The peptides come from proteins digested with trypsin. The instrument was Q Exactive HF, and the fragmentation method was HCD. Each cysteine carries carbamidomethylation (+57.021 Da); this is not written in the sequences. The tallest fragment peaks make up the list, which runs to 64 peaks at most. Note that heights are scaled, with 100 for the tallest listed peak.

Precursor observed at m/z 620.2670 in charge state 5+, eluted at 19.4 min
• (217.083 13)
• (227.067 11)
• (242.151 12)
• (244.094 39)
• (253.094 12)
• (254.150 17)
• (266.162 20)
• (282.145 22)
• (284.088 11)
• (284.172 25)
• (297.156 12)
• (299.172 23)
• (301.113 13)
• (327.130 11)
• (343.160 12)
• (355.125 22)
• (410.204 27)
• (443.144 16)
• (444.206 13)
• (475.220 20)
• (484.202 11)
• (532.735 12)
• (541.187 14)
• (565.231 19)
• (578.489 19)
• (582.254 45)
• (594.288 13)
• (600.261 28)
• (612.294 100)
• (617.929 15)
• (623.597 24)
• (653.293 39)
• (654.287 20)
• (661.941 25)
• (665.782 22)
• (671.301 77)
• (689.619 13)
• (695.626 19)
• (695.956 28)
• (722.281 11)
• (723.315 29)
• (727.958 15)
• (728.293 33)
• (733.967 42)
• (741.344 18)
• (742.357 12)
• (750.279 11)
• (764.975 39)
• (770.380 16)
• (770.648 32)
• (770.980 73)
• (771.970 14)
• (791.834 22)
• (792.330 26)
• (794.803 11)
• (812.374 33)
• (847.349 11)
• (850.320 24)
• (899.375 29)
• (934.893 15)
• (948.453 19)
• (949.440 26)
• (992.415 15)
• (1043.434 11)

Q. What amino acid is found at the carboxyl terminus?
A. That is lysine (K).

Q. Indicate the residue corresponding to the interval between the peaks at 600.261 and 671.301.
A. Gap: 71.040 | Match: alanine (A) | Residue mass: 71.037

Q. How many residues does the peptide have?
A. Its length is 28 residues.

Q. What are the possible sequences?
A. EGLQGDAVQDTDASQHDHEDHAEPACHK (very strong, 99%)

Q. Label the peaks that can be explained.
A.
612.294: y5
671.301: b7
582.254: b6-H2O
733.967: y19³⁺
653.293: b7-H2O
244.094: int. QD
812.374: y7
899.375: y15²⁺
695.956: y18³⁺ iso1
600.261: b6
410.204: b4-H2O
792.330: y13²⁺ iso1
949.440: y8
284.172: y2
661.941: y17³⁺
623.597: y16³⁺
299.172: int. GLQ
282.145: b3-H2O
665.782: y11²⁺
791.834: y13²⁺
475.220: y8²⁺
266.162: y2-H2O
695.626: y18³⁺
741.344: y6
770.380: b8
934.893: y16²⁺
992.415: y17²⁺
444.206: y3
217.083: int. DT
242.151: int. LQ
343.160: int. VQD
253.094: int. HD
532.735: y9²⁺
847.349: y14-NH3²⁺